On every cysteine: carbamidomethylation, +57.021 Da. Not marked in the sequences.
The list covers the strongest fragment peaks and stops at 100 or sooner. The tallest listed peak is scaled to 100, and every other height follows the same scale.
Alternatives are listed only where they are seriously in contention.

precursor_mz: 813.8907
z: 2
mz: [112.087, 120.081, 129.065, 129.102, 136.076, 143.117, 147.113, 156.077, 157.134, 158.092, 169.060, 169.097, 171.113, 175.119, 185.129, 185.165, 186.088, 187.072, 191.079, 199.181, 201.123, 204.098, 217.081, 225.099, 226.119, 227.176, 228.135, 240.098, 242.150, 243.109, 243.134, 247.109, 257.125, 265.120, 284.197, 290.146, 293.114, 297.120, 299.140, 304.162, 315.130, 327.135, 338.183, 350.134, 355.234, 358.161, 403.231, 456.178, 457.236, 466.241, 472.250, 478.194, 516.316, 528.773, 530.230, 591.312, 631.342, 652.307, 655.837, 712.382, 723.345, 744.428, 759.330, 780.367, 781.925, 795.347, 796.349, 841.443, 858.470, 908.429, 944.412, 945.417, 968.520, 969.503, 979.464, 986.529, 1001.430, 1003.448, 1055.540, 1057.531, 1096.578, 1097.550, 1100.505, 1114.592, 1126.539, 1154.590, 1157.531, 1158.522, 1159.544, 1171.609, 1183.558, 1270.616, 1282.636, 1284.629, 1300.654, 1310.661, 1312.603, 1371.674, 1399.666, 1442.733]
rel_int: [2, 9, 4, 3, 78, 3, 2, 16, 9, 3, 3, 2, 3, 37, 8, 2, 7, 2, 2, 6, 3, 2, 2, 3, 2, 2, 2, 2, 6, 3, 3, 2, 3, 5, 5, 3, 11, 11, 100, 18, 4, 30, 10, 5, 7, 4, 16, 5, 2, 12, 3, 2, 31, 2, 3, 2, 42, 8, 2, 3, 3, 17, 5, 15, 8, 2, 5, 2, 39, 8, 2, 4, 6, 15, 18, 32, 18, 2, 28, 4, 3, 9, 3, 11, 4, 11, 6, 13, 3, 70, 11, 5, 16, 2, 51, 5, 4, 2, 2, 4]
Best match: YYEGQQNIDLVER, probability 99%
PTMs: none | Molecular formula: C71H107N19O25 | Monoisotopic mass: 1625.7686 Da | Precursor mass error: -1.0 ppm | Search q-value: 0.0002 | Protein: Serine hydroxymethyltransferase (glyA3, A0ABY3YZP1) | Protein positions: 66-78 | Taxon: Streptomyces rimosus | Precursor neutral mass: 1625.767 Da | Order not fixed by the main ion series: none
Ions assigned:
imm. R-NH3	112.087
imm. Y	136.076
y1-NH3	158.092
internal EG-H2O	169.060
y1	175.119
internal GQ	186.088
internal EG	187.072
internal NI	228.135
internal QN	243.109
internal QQ	257.125
internal YE-CO	265.120
internal YE	293.114
internal EGQ-H2O	297.120
a2	299.140
y2	304.162
internal EGQ	315.130
b2	327.135
internal YEG	350.134
y3	403.231
b3	456.178
internal YEGQ	478.194
y4	516.316
y5	631.342
y6	744.428
y7-NH3	841.443
y7	858.470
y8-H2O	968.520
y8-NH3	969.503
y8	986.529
y9-H2O	1096.578
y9	1114.592
y10-NH3	1154.590
y10	1171.609
y11-H2O	1282.636
y11	1300.654

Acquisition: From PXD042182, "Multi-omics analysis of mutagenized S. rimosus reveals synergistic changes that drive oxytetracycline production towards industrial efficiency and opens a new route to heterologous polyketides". The sample was taken from Streptomyces rimosus subsp. rimosus. Conditions of this sample: material: cells. Digested with trypsin. The measurements were made on Q Exactive HF. Processing: isotope clusters collapsed and converted to charge 1; other peaks left as measured.